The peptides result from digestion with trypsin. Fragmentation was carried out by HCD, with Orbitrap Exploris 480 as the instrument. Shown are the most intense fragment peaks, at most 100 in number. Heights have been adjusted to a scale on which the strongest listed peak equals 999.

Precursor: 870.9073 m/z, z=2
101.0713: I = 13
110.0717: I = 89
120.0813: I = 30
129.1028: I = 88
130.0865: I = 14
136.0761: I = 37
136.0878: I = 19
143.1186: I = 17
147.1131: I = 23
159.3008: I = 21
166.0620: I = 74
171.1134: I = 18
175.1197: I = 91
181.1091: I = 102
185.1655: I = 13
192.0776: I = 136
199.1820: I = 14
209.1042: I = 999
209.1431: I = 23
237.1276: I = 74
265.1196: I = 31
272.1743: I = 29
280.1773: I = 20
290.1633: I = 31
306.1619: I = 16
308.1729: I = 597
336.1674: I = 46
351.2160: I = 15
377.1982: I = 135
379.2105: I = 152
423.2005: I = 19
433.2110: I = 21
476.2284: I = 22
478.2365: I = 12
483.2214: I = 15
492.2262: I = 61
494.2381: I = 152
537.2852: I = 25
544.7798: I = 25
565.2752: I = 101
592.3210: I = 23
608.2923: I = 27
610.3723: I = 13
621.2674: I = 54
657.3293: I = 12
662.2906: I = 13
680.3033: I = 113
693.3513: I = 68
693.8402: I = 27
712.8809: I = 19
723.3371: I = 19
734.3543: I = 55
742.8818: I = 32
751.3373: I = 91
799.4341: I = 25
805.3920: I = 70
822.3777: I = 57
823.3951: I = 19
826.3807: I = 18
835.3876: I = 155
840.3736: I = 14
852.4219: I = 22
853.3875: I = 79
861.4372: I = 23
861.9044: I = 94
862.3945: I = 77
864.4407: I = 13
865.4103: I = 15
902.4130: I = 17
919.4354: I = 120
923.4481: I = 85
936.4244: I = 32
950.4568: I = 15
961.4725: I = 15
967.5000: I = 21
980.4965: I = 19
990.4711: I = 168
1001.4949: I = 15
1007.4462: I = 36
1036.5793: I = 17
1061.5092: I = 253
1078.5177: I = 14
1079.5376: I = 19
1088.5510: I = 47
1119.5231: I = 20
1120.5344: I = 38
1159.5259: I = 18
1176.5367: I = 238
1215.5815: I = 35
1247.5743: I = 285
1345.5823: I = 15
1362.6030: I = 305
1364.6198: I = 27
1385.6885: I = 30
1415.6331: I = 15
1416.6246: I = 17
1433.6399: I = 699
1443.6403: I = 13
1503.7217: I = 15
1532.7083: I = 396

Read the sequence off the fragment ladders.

With a charge of 2+, the precursor at m/z 870.9073 amounts to 1739.800 Da as a neutral molecule.

y ions in order from the C-terminus, measured from water plus a proton (19.018):
y1 175.1197: +156.1019 = R
y2 306.1619: +131.0422 = M
y3 377.1982: +71.0363 = A
y4 492.2262: +115.0280 = D
y5 621.2674: +129.0412 = E
y6 734.3543: +113.0869 = L/I
y7 805.3920: +71.0377 = A
y8 919.4354: +114.0434 = N
y9 990.4711: +71.0357 = A
y10 1061.5092: +71.0381 = A
y11 1176.5367: +115.0275 = D
y12 1247.5743: +71.0376 = A
y13 1362.6030: +115.0287 = D
y14 1433.6399: +71.0369 = A
y15 1532.7083: +99.0684 = V
From the last y ion to the whole peptide (MH+): 208.10 = a gap consistent with A + H

Starting from a proton (1.007), the b series reads from the N-terminus:
b2 209.1042: +208.0969 = a gap consistent with A + H
b3 308.1729: +99.0687 = V
b4 379.2105: +71.0376 = A
b5 494.2381: +115.0276 = D
b6 565.2752: +71.0371 = A
b7 680.3033: +115.0281 = D
b8 751.3373: +71.0340 = A
b9 822.3777: +71.0404 = A
b10 936.4244: +114.0467 = N
b12 1120.5344: +184.1100 = a gap consistent with A + L/I
b14 1364.6198: +244.0854 = a gap consistent with D + E, or M(+15.99) + P
(MH+ - H2O) less the final b ion: 358.18 = an open gap

Result: [208.0969 Da]VADADAANALEDAMR, incomplete where a mass is shown. L = Leu or Ile.

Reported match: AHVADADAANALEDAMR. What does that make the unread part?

Gap 208.0969 -> AH (208.096)
Calculated mass 1739.790 Da; observed 1739.800 Da.

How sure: 99%
Ions assigned: {"209.1042": "b2+", "1433.6399": "y14+", "308.1729": "b3+", "1532.7083": "y15+", "1362.6030": "y13+", "1247.5743": "y12+", "1061.5092": "y10+", "1176.5367": "y11+", "990.4711": "y9+", "835.3876": "y16++", "379.2105": "b4+", "494.2381": "b5+", "377.1982": "y3+", "919.4354": "y8+", "680.3033": "b7+", "181.1091": "a2+", "565.2752": "b6+", "861.9044": "p-H2O++", "175.1197": "y1+", "751.3373": "b8+", "110.0717": "imm H", "862.3945": "p-NH3++", "805.3920": "y7+", "492.2262": "y4+", "822.3777": "b9+", "734.3543": "y6+", "621.2674": "y5+", "1120.5344": "b12+", "936.4244": "b10+", "290.1633": "b3-H2O+", "1364.6198": "b14+", "476.2284": "b5-H2O+", "280.1773": "a3+", "423.2005": "internal HVAD", "826.3807": "y16-H2O++", "171.1134": "internal VA", "143.1186": "internal VA-CO", "1416.6246": "y14-NH3+", "902.4130": "y8-NH3+", "306.1619": "y2+", "1345.5823": "y13-NH3+", "351.2160": "a4+", "1415.6331": "y14-H2O+", "662.2906": "b7-H2O+"}